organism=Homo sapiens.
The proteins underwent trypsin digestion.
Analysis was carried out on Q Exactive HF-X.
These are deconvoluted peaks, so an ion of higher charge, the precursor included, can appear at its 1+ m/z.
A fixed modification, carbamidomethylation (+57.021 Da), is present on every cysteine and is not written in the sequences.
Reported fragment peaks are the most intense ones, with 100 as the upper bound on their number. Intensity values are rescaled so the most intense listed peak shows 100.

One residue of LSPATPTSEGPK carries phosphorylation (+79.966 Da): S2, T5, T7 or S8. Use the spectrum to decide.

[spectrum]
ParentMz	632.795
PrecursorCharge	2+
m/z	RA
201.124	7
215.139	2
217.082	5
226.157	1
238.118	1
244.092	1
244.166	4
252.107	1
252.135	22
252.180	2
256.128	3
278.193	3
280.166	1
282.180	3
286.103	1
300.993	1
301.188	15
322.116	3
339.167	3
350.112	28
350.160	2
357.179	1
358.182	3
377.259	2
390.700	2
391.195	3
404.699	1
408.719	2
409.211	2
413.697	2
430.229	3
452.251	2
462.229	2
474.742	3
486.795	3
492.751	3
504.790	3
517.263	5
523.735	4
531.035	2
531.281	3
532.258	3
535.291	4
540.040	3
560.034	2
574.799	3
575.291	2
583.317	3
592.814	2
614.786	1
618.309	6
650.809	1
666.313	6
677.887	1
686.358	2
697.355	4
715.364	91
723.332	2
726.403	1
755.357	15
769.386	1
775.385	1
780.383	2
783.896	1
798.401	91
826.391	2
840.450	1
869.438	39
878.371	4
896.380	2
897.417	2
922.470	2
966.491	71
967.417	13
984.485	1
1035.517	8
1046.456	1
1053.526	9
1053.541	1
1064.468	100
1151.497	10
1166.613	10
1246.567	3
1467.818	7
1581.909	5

Take y7 2+ at 358.182, y6 at 618.309 and y7 at 715.364: this evidence fits T5 and not T7. Localization to T5 is in line with b2 at 201.124, y9 at 967.417 and y10 at 1064.468; localization to S2 is not. Judged by y5 at 517.263, y6 at 618.309 and y7 at 715.364, the fit is to T5 and not to S8. The location is T5: LSPAT(ph)PTSEGPK.

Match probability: 99%
Matched peaks: {"y10": 1064.468, "y8-H3PO4": 798.401, "y7": 715.364, "y10-H3PO4": 966.491, "y9-H3PO4": 869.438, "PAT(ph) internal": 350.112, "y3": 301.188, "y9": 967.417, "y11": 1151.497, "y11-H3PO4": 1053.526, "b2": 201.124, "y6": 618.309, "y5": 517.263, "SE internal": 217.082, "y7-H2O": 697.355, "y2": 244.166, "y10-H2O 2+": 523.735, "y8-H2O": 878.371, "y7 2+": 358.182, "y4": 430.229, "SPA internal": 256.128, "y8": 896.380, "b5-H3PO4": 452.251, "y2-H2O": 226.157, "y10-H2O": 1046.456, "b3-H2O": 280.166, "SPA-H2O internal": 238.118}